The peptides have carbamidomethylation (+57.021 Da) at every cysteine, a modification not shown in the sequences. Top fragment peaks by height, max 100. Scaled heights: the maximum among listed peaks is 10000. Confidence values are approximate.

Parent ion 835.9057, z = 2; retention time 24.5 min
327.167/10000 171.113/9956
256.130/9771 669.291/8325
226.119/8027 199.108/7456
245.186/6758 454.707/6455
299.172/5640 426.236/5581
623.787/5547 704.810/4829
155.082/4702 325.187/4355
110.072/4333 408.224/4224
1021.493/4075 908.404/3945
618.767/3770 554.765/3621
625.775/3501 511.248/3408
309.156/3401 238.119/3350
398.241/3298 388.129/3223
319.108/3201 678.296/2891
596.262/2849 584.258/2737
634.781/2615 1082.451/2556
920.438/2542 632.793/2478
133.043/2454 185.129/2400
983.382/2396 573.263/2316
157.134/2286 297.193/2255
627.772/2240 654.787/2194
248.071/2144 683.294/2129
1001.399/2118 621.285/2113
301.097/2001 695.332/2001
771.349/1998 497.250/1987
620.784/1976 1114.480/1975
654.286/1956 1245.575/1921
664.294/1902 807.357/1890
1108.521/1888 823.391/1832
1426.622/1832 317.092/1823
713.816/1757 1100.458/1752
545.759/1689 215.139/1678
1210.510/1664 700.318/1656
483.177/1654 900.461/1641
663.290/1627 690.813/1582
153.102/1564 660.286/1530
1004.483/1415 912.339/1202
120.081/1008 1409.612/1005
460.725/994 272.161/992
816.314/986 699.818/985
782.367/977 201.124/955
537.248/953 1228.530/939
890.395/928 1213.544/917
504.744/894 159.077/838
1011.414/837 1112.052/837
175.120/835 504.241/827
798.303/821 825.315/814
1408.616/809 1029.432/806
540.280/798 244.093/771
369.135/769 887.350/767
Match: TPGAVNACHLSCSALL (secure, 99%)
Chemical formula: C69H115N21O23S2 | Mass error: +3.1 ppm | Backbone bonds with an ion: 12 of 15 | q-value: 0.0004 | Protein: Lysozyme C (LYZ, P61626) | Protein positions: 88-103 | Protein's organism: Homo sapiens
Peak assignments: {"b(4)": 327.17, "a(2)": 171.11, "b(3)": 256.13, "b(13)-H2O++": 669.29, "internal PGA": 226.12, "b(2)": 199.11, "y(2)": 245.19, "b(9)++": 454.71, "a(4)": 299.17, "b(5)": 426.24, "b(14)-H2O++": 704.81, "internal PG": 155.08, "internal PGAV": 325.19, "immonium H": 110.07, "b(5)-H2O": 408.22, "b(10)": 1021.49, "b(9)": 908.40, "b(11)++": 554.77, "b(12)-H2O++": 625.78, "b(10)++": 511.25, "b(4)-H2O": 309.16, "b(3)-H2O": 238.12, "a(5)": 398.24, "internal CSA": 319.11, "b(13)++": 678.30, "b(12)++": 634.78, "immonium C(cam)": 133.04, "internal AL": 185.13, "internal AL-CO": 157.13, "internal SC": 248.07, "internal CSA-H2O": 301.10, "b(8)": 771.35, "y(11)": 1245.58, "b(11)": 1108.52, "b(14)": 1426.62, "b(14)++": 713.82, "b(11)-H2O++": 545.76, "internal NACH": 483.18, "y(8)": 900.46, "b(14)-H2O 13C": 1409.61, "internal SAL": 272.16, "internal LS": 201.12, "b(9)-H2O": 890.40, "internal SA": 159.08, "b(14)-H2O": 1408.62, "b(6)": 540.28, "internal ACH": 369.14}

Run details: The biological source of the sample is Homo sapiens. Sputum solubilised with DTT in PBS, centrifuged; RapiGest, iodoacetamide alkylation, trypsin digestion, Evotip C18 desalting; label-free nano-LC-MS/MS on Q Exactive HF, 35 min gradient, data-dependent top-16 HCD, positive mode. Sample details: material: sputum. Protease: trypsin. Mass spectrometer used: Q Exactive HF.